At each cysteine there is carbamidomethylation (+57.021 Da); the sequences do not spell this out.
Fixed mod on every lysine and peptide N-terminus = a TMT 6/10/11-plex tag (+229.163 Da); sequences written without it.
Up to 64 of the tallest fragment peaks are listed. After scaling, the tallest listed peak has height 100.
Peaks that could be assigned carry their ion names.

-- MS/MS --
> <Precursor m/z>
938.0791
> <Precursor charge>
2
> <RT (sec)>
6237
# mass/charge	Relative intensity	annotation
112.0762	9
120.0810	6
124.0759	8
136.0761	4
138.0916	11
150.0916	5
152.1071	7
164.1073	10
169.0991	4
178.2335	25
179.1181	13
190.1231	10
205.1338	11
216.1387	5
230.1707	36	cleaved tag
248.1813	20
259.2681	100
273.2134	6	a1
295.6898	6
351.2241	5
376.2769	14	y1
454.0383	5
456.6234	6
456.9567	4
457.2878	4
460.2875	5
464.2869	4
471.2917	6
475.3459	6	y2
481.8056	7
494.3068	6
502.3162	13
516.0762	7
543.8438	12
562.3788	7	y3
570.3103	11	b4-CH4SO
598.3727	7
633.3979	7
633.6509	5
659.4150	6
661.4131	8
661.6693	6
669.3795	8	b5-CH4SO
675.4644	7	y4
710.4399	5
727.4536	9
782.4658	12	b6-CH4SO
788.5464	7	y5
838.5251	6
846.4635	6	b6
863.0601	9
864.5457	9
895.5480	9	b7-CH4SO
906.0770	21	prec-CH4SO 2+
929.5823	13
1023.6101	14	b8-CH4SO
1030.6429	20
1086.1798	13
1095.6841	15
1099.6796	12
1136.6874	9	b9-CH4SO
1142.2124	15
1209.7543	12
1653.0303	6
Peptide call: AGM[+15.9949]EVLLQILSVK (0.90)
Modifications: oxidation on M3
Formula: C79[13C]8H153N17[15N]2O23S
Calculated monoisotopic mass: 1874.1317 Da
Matched intensity: 25%
Bonds covered: 6 of 12
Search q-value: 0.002
Species: Bacillus subtilis
Measured neutral mass: 1874.144 Da

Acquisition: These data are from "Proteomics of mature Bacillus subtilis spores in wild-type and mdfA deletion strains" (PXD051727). The sample was sourced from Bacillus subtilis PY79. Experimental condition: strain: PY79; material: mature spores; extract: high pH reversed-phase peptide fraction; fraction: 7. Protease for the digest: trypsin. These spectra were measured on Orbitrap Fusion.